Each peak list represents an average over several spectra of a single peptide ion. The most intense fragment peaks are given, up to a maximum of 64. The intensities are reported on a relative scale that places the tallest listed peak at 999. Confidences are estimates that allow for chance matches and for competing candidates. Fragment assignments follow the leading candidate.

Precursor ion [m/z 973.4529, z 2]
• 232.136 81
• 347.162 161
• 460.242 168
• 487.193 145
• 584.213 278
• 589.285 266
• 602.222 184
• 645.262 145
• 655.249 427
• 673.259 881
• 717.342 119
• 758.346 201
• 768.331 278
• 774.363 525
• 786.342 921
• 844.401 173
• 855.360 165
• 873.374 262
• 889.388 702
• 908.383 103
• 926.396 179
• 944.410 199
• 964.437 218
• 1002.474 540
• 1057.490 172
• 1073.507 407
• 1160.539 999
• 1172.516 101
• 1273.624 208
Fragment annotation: {"y11": 1160.539, "b7": 786.342, "b6": 673.259, "y8": 889.388, "y9": 1002.474, "y7": 774.363, "b6-H2O": 655.249, "y10": 1073.507, "b7-H2O": 768.331, "b5-H2O": 584.213, "y5": 589.285, "b8": 873.374, "precursor-H2O(2+)": 964.437, "y12": 1273.624, "a7": 758.346, "b9": 944.410, "b5": 602.222, "b9-H2O": 926.396, "y16(2+)": 844.401, "b10": 1057.490, "y4": 460.242, "b8-H2O": 855.360, "y3": 347.162, "b4": 487.193, "a6": 645.262, "y6": 717.342, "b11": 1172.516, "y2": 232.136}
Suggested sequence: EELDDAISALDGQELDGR
Assignment confidence: 0.99
Modified residues: none
Calculated mass: 1944.8912 Da
Cleavages seen: 14 of 17

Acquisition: Material from Zea mays was analysed. Fragment ions were generated by CID.